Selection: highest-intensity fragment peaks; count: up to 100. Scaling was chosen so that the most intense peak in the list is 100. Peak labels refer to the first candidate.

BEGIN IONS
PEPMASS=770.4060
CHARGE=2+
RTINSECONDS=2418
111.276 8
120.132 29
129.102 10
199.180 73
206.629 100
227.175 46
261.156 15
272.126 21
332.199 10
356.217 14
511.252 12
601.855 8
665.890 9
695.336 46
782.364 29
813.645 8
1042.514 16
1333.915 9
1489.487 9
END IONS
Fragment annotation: 129.10 [y1-H2O]; 199.18 [a2]; 227.18 [b2]; 261.16 [y2]; 272.13 [internal EAA]; 356.22 [b3]; 511.25 [y4]; 695.34 [y6]; 782.36 [y7]; 1042.51 [y9]
What it could be:
  LLEAAFLSPSSYNK 99%
PTMs: none | Theoretical neutral mass: 1538.7981 Da | Error: -0.4 ppm | Matched intensity: 60% | Bond coverage: 7 of 13 | Protein: NAD(P)H nitroreductase (PFDSM3638_03540, A0A5C0XP12) | Location: 29-42

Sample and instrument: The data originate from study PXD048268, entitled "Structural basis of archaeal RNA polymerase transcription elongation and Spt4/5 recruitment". Organism: Pyrococcus furiosus. Experimental condition: material: His-tag affinity eluate from cell lysate; genotype: His-tagged rpoD (RNA polymerase subunit D); treatment: pulldown bait: His-tagged RNA polymerase; time: 12 hours growth; medium: half-strength SME with yeast extract, peptone, pyruvate; setting: 95 °C, anaerobic. The peptides result from digestion with trypsin. Instrument: Q Exactive HF.